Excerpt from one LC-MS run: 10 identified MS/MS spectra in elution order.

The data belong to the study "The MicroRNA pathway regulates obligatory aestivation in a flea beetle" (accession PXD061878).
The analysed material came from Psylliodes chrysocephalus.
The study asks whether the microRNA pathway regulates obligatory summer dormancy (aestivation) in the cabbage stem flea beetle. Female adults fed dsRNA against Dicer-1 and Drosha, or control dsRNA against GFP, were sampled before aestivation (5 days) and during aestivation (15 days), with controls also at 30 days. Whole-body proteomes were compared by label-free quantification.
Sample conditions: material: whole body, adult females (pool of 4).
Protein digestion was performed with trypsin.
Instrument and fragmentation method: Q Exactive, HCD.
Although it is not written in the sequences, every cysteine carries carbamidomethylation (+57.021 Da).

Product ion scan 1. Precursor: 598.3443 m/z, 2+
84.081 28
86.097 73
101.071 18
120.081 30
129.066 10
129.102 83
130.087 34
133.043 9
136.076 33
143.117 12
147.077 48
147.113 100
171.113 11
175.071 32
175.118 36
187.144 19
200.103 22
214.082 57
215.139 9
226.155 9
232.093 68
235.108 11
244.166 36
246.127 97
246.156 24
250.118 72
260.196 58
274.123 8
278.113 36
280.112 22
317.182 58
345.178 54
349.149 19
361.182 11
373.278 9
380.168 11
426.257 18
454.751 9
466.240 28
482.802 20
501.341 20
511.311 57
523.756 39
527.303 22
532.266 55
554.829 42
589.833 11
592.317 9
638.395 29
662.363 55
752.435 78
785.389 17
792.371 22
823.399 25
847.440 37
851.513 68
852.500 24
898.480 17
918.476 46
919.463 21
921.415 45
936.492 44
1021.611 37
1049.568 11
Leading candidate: SSGLVNHQILK (secure, 99%)
Mods: none | Share of listed intensity explained: 59% | Cleavages seen: 10 of 10 | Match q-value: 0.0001 | Organism: Psylliodes chrysocephalus
Matched peaks:
- 147.113: y1
- 129.102: y1-H2O
- 752.435: y6
- 86.097: immonium L/I
- 232.093: b3
- 851.513: y7
- 260.196: y2
- 317.182: a4
- 214.082: b3-H2O
- 511.311: y9(2+)
- 345.178: b4
- 147.077: a2
- 918.476: b9-H2O
- 936.492: b9
- 554.829: y10(2+)
- 1021.611: y9
- 130.087: y1-NH3
- 175.071: b2
- 638.395: y5
- 84.081: immonium K-NH3
- 823.399: b8
- 919.463: b9-NH3
- 501.341: y4
- 482.802: y8(2+)
- 426.257: y7(2+)
- 101.071: immonium Q
- 143.117: GL-CO internal
- 380.168: NHQ internal
- 171.113: GL internal
- 589.833: precursor-NH3(2+)
- 1049.568: b10
- 373.278: y3

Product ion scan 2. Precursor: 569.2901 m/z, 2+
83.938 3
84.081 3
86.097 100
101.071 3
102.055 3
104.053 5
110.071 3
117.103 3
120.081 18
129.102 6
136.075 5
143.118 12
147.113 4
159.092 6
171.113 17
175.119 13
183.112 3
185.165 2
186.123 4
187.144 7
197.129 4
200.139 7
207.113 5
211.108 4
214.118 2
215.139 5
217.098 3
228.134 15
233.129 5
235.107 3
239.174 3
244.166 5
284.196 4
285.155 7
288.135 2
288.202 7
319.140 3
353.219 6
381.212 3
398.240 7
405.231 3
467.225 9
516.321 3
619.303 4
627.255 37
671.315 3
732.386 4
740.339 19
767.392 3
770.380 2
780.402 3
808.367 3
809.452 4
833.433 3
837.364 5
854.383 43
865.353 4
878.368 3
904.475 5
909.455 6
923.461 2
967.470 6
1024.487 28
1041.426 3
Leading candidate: IGINICYER (secure, 99%)
Mods: only the fixed ones | Share of listed intensity explained: 64% | Cleavages seen: 7 of 8 | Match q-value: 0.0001 | Organism: Psylliodes chrysocephalus
Matched peaks:
- 86.097: immonium L/I
- 854.383: y6
- 627.255: y4
- 1024.487: y8
- 740.339: y5
- 171.113: b2
- 228.134: IN internal
- 175.119: y1
- 143.118: a2
- 467.225: y3
- 200.139: IN-CO internal
- 398.240: b4
- 285.155: GIN internal
- 967.470: y7
- 136.075: immonium Y
- 837.364: y6-NH3
- 284.196: b3
- 381.212: b4-NH3
- 102.055: immonium E

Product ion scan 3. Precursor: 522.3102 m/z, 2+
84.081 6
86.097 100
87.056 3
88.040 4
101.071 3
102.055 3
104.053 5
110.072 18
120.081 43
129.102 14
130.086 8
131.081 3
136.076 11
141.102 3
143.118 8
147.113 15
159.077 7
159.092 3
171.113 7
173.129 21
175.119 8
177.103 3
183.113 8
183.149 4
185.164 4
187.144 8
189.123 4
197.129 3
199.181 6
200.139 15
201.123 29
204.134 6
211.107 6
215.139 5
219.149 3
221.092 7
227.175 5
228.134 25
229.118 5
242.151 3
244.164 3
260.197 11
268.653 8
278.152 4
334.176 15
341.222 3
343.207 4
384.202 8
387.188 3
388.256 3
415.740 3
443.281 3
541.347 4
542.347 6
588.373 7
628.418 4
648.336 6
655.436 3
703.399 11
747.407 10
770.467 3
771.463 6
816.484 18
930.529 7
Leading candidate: INLDSIQLK (secure, 99%)
Mods: none | Share of listed intensity explained: 44% | Cleavages seen: 7 of 8 | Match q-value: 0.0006 | Organism: Psylliodes chrysocephalus
Matched peaks:
- 86.097: immonium L/I
- 228.134: b2
- 816.484: y7
- 147.113: y1
- 200.139: a2
- 129.102: y1-H2O
- 260.197: y2
- 703.399: y6
- 130.086: y1-NH3
- 588.373: y5
- 930.529: y8
- 211.107: b2-NH3
- 84.081: immonium K-NH3
- 88.040: immonium D
- 388.256: y3
- 87.056: immonium N
- 101.071: immonium Q
- 341.222: b3

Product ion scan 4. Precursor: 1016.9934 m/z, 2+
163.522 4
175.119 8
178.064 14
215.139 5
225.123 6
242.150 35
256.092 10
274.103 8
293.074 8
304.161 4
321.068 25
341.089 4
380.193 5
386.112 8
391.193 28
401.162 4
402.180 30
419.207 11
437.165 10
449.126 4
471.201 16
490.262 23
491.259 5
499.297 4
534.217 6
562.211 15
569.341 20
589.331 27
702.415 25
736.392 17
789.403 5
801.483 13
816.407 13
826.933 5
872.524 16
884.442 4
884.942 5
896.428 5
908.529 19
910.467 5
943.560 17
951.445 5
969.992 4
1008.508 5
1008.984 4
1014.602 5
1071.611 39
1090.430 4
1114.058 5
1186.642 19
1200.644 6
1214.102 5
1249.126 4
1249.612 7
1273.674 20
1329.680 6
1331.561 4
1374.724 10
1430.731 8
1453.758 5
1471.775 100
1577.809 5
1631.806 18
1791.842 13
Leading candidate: LQCCPTSDGAAAVIVVSER (secure, 99%)
Mods: only the fixed ones | Share of listed intensity explained: 71% | Cleavages seen: 17 of 18 | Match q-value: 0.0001 | Organism: Psylliodes chrysocephalus
Matched peaks:
- 1471.775: y15
- 1071.611: y11
- 242.150: b2
- 402.180: b3
- 391.193: y3
- 589.331: y5
- 702.415: y6
- 321.068: CC internal
- 490.262: y4
- 1273.674: y13
- 1186.642: y12
- 1631.806: y16
- 736.392: y15(2+)
- 943.560: y9
- 872.524: y8
- 562.211: b4
- 1791.842: y17
- 801.483: y7
- 816.407: y16(2+)
- 1374.724: y14
- 175.119: y1
- 293.074: CC-CO internal
- 225.123: b2-NH3
- 534.217: a4
- 1014.602: y10
- 1453.758: y15-H2O
- 896.428: y17(2+)
- 951.445: y18-H2O(2+)
- 449.126: QCC internal
- 304.161: y2
- 1090.430: b10
- 1331.561: b13

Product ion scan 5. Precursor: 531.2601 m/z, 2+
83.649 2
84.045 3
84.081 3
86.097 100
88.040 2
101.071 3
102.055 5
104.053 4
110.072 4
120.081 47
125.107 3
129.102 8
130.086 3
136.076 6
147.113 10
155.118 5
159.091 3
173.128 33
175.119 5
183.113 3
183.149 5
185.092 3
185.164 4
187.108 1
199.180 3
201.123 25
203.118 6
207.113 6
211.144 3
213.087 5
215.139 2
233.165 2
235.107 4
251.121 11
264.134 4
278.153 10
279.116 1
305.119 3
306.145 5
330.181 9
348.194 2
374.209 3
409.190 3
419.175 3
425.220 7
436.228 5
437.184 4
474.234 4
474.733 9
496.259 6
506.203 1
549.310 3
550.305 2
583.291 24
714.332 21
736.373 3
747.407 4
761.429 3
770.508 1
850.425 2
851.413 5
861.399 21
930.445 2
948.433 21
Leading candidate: LSFMSAFMK (secure, 99%)
Mods: none | Share of listed intensity explained: 74% | Cleavages seen: 8 of 8 | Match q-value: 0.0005 | Organism: Psylliodes chrysocephalus
Matched peaks:
- 86.097: immonium L/I
- 120.081: immonium F
- 173.128: a2
- 201.123: b2
- 583.291: y5
- 714.332: y6
- 948.433: y8
- 861.399: y7
- 251.121: FM-CO internal
- 278.153: y2
- 147.113: y1
- 330.181: b3-H2O
- 129.102: y1-H2O
- 425.220: y3
- 207.113: SF-CO internal
- 496.259: y4
- 306.145: SAF internal
- 437.184: FMSA internal
- 104.053: immonium M
- 235.107: SF internal
- 84.081: immonium K-NH3
- 130.086: y1-NH3
- 183.113: b2-H2O
- 348.194: b3
- 279.116: FM internal

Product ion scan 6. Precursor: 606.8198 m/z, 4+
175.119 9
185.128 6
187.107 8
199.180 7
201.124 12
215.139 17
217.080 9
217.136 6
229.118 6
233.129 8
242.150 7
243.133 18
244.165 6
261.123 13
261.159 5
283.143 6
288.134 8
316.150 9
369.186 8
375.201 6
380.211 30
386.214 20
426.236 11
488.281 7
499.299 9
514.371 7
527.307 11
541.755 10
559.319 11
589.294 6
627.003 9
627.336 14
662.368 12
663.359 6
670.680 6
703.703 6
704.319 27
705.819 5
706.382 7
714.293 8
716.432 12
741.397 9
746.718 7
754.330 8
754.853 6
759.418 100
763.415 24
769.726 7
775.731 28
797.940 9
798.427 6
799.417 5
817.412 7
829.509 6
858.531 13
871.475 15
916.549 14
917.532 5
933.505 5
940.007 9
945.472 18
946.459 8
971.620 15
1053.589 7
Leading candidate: VSEVMHFLGHAYHSLSDLIIR (secure, 99%)
Mods: none | Share of listed intensity explained: 27% | Cleavages seen: 14 of 20 | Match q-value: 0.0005 | Organism: Psylliodes chrysocephalus
Matched peaks:
- 775.731: y20(3+)
- 871.475: y15(2+)
- 627.336: y16(3+) 13C
- 916.549: y8
- 716.432: y6
- 527.307: y9(2+)
- 175.119: y1
- 316.150: b3
- 940.007: y16(2+)
- 741.397: y13(2+)
- 797.940: y14(2+)
- 627.003: y16(3+)
- 187.107: b2
- 514.371: y4
- 1053.589: y9
- 746.718: y19(3+)
- 703.703: y18(3+)
- 829.509: y7
- 754.853: b13(2+)
- 670.680: y17(3+)

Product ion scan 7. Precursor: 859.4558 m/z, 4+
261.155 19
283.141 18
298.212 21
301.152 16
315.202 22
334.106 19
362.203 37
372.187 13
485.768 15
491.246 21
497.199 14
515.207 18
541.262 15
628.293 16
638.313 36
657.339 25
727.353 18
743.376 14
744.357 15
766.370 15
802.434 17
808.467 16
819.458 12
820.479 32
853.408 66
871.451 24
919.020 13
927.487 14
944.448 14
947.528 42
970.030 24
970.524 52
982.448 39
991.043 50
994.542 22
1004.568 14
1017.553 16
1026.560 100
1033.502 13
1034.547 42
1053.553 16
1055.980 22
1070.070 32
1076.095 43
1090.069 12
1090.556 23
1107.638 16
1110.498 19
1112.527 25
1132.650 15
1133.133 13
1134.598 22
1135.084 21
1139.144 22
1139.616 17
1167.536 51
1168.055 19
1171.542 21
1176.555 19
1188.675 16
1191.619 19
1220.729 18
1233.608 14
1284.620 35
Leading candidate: VNSVAWSPDSQLVASGSLDTSIIIWHVEKPAK (probable, 90%)
Mods: none | Share of listed intensity explained: 36% | Cleavages seen: 14 of 31 | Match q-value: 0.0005 | Organism: Psylliodes chrysocephalus
Matched peaks:
- 1026.560: y19(2+)
- 991.043: y18(2+)
- 1076.095: y20(2+)
- 947.528: y17(2+)
- 1284.620: b12
- 657.339: b6
- 315.202: y3
- 994.542: y8
- 1171.542: b11
- 727.353: b7-NH3
- 283.141: b3-H2O
- 1220.729: y10
- 301.152: b3
- 1017.553: y19-H2O(2+)
- 808.467: y7
- 1107.638: y9
- 541.262: PDSQL internal
- 1132.650: y21(2+)
- 744.357: b7
- 919.020: y16(2+)
- 372.187: NSVA internal
Likely also present: EKADLSVQVIQLSERLEEAEGGAESQFETNK (4+, m/z 859.43): y2 261.155, y3 362.203, y4 491.246, y5 638.313, y6 766.370, y7 853.408, b8 871.451, b9 970.524, y8 982.448, y11 1167.536

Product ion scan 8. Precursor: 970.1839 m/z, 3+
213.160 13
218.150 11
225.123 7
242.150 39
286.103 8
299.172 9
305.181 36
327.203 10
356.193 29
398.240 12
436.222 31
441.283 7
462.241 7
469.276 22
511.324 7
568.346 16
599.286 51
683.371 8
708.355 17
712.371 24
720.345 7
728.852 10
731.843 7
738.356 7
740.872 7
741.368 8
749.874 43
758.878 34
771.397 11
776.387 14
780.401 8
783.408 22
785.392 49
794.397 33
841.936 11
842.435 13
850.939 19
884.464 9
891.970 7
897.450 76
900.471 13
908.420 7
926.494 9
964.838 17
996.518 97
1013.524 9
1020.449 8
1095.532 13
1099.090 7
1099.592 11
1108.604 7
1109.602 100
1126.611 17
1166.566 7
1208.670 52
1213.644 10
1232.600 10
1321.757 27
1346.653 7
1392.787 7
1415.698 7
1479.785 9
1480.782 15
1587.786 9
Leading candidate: IQNLVDKDSLSSDTALVLVNALYMSAK (secure, 99%)
Mods: none | Share of listed intensity explained: 84% | Cleavages seen: 22 of 26 | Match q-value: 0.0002 | Organism: Psylliodes chrysocephalus
Matched peaks:
- 1109.602: y10
- 996.518: y9
- 897.450: y8
- 1208.670: y11
- 599.286: y5
- 785.392: b15-H2O(2+)
- 749.874: b14-H2O(2+)
- 242.150: b2
- 305.181: y3
- 758.878: b14(2+)
- 794.397: b15(2+)
- 436.222: y4
- 356.193: b3
- 1321.757: y12
- 712.371: y6
- 783.408: y7
- 469.276: b4
- 850.939: b16(2+)
- 1126.611: b10
- 708.355: b13(2+)
- 568.346: b5
- 213.160: LV internal
- 842.435: b16-H2O(2+) 13C
- 900.471: b17(2+)
- 398.240: LVNA internal
- 841.936: b16-H2O(2+)
- 1099.592: b21(2+) 13C
- 218.150: y2
- 327.203: NLV internal
- 1213.644: b11
- 299.172: NAL internal
- 1013.524: b9
- 1587.786: b15
- 926.494: b8
- 683.371: b6
- 225.123: b2-NH3
- 1099.090: b21(2+)
- 1415.698: b13
- 1392.787: y13
- 441.283: a4
- 891.970: y17(2+)
- 1108.604: b10-H2O

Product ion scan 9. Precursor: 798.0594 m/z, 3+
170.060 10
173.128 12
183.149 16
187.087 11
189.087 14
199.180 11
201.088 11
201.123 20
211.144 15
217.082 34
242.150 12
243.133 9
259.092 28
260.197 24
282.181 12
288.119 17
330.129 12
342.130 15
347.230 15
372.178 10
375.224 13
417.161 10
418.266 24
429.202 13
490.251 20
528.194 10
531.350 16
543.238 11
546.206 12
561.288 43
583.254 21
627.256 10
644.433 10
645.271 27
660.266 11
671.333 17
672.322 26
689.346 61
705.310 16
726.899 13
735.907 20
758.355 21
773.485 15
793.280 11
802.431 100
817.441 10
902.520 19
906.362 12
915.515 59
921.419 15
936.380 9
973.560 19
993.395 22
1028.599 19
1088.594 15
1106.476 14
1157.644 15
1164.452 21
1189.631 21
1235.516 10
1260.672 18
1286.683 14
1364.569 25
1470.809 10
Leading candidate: ISPEDYCAGLEELLLQADDLK (secure, 99%)
Mods: only the fixed ones | Share of listed intensity explained: 51% | Cleavages seen: 14 of 20 | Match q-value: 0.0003 | Organism: Psylliodes chrysocephalus
Matched peaks:
- 802.431: y7
- 689.346: y6
- 915.515: y8
- 561.288: y5
- 259.092: EE internal
- 672.322: y6-NH3
- 1364.569: b12
- 260.197: y2
- 993.395: b9
- 490.251: y4
- 201.123: b2
- 1028.599: y9
- 671.333: y6-H2O
- 705.310: b6
- 342.130: PED internal
- 1157.644: y10
- 1106.476: b10
- 1286.683: y11
- 375.224: y3
- 173.128: a2
- 242.150: LQ internal
- 1235.516: b11
- 372.178: LEE internal
- 936.380: b8
- 243.133: LE internal

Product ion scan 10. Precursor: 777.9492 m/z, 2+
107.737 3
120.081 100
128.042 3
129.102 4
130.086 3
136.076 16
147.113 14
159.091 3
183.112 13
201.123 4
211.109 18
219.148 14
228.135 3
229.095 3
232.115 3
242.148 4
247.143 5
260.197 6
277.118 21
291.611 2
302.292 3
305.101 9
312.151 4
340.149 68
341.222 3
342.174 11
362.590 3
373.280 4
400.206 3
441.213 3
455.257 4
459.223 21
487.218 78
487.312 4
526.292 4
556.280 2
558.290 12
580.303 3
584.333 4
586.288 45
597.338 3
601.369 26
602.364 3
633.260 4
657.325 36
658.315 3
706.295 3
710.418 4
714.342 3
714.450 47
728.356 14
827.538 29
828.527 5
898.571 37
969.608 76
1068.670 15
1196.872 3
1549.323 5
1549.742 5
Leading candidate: (pyro)-QVEFVAAILNNLLK (secure, 99%)
Mods: cyclisation to pyroglutamate on the N-terminus | Share of listed intensity explained: 87% | Cleavages seen: 11 of 13 | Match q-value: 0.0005 | Organism: Psylliodes chrysocephalus
Matched peaks:
- 120.081: immonium F
- 487.218: b4
- 969.608: y9
- 340.149: b3
- 714.450: y6
- 586.288: b5
- 898.571: y8
- 657.325: b6
- 827.538: y7
- 601.369: y5
- 459.223: a4
- 277.118: EF internal
- 211.109: b2
- 1068.670: y10
- 219.148: FV-CO internal
- 728.356: b7
- 147.113: y1
- 183.112: a2
- 558.290: a5
- 342.174: LNN internal
- 260.197: y2
- 247.143: FV internal
- 242.148: VAA internal
- 373.280: y3
- 312.151: a3
- 129.102: y1-H2O
- 584.333: y5-NH3
- 130.086: y1-NH3
- 228.135: LN internal
- 229.095: NN internal